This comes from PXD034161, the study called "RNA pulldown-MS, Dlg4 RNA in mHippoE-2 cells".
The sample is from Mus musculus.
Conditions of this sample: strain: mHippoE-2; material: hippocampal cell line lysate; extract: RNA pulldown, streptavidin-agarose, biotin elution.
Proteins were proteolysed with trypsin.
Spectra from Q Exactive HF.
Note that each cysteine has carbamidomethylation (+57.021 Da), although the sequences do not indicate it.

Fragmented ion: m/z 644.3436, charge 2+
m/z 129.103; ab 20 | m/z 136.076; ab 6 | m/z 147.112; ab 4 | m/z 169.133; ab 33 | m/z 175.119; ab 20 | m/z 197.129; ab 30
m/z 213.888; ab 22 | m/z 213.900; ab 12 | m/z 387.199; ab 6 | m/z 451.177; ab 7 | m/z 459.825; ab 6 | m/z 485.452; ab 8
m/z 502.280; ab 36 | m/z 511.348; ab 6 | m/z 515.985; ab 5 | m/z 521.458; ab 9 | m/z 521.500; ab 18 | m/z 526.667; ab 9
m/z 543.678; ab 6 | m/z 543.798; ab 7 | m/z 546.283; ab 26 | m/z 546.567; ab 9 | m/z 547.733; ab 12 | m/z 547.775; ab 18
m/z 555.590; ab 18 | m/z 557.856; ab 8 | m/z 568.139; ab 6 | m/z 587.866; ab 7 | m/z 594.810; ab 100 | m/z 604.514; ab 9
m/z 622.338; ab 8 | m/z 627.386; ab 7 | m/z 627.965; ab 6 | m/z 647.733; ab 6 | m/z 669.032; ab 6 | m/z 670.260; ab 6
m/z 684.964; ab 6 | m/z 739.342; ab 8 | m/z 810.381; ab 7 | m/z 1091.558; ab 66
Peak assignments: a2 = 169.133, y1 = 175.119, b2 = 197.129, y3 = 387.199, y10²⁺ = 546.283, y11²⁺ = 594.810, y6 = 739.342, y7 = 810.381, y10 = 1091.558
Proposed sequence: VPPALASHQPDR
Confidence: 0.99
Also possible: nothing close
PTMs: none
Molecular formula: C56H90N18O17
Theoretical neutral mass: 1286.6731 Da
Precursor mass error: -0.4 ppm
Share of listed intensity explained: 48%
Backbone bonds with an ion: 6 of 11
Protein match: Pseudouridylate synthase 1 homolog (Pus1, Q9WU56)
Residues: 36-47
Taxon: Mus musculus
Order not fixed by the main ion series: P3-L5, S7-Q9, P10-D11